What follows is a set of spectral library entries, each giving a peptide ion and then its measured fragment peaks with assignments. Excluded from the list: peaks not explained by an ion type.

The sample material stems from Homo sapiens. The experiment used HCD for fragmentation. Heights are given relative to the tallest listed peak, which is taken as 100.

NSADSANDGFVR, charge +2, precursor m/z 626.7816
```
87.056 / 20 = a1;
88.040 / 23 = immonium D;
131.082 / 10 = int SA-CO;
159.077 / 17 = int SA;
174.087 / 68 = a2;
175.119 / 38 = y1;
184.072 / 12 = b2-H2O;
185.056 / 9 = b2-NH3;
202.082 / 100 = b2;
255.109 / 19 = b3-H2O;
256.092 / 25 = b3-NH3;
273.119 / 28 = b3;
274.102 / 14 = int SAD;
274.187 / 14 = y2;
370.136 / 7 = b4-H2O;
371.118 / 10 = b4-NH3;
388.147 / 10 = b4;
478.277 / 56 = y4;
593.306 / 22 = y5;
690.324 / 10 = y6-NH3;
707.347 / 56 = y6;
778.387 / 45 = y7;
865.417 / 83 = y8;
962.433 / 10 = y9-H2O;
963.423 / 7 = y9-NH3;
980.443 / 100 = y9;
1033.479 / 8 = y10-H2O;
1051.480 / 67 = y10;
1138.502 / 7 = y11
```
Match probability: 0.99

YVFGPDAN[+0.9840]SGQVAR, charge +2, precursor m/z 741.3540
```
120.081 / 31 = immonium F;
127.086 / 5 = int GP-CO;
136.075 / 69 = immonium Y;
155.081 / 6 = int GP;
175.119 / 9 = y1;
177.101 / 2 = int FG-CO;
185.091 / 2 = int PD-CO;
205.096 / 6 = int FG;
213.086 / 14 = int PD;
219.148 / 3 = int VF-CO;
235.143 / 100 = a2;
246.156 / 7 = y2;
247.143 / 2 = int VF;
263.138 / 53 = b2;
270.108 / 10 = int GPD;
284.124 / 6 = int PDA;
341.143 / 5 = int GPDA;
345.222 / 5 = y3;
392.195 / 2 = b3-H2O;
399.153 / 6 = int PDAN[+0.9840];
410.208 / 2 = b3;
417.175 / 5 = int FGPD;
467.228 / 4 = b4;
499.236 / 5 = y10-H2O++;
508.243 / 58 = y10++;
527.749 / 1 = y11-H2O++;
530.301 / 10 = y5;
536.753 / 15 = y11++;
610.288 / 9 = y12++;
617.335 / 43 = y6;
715.339 / 1 = y7-NH3;
732.361 / 35 = y7;
803.398 / 35 = y8;
918.425 / 22 = y9;
1015.477 / 40 = y10;
1072.500 / 53 = y11;
1219.568 / 38 = y12
```
Match probability: 0.99

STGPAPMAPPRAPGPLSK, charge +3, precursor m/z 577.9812
```
183.149 / 2 = int PL-CO;
189.087 / 5 = b2;
201.106 / 6 = int PM-CO;
211.144 / 6 = int PL;
226.118 / 8 = int GPA;
228.097 / 7 = b3-H2O;
229.100 / 8 = int PM;
234.145 / 6 = y2;
300.137 / 10 = int APM;
422.253 / 2 = int APPR;
496.279 / 5 = y15+++;
510.303 / 22 = y10++;
545.820 / 16 = y11++;
571.975 / 8 = parent-H2O+++;
598.358 / 2 = y6;
611.339 / 11 = y12++;
659.869 / 100 = y13++;
695.385 / 17 = y14++;
743.916 / 4 = y15++;
772.426 / 27 = y16++;
922.544 / 4 = y9;
1019.599 / 32 = y10;
1090.631 / 8 = y11;
1221.681 / 2 = y12;
1318.723 / 3 = y13
```
Match probability: 0.99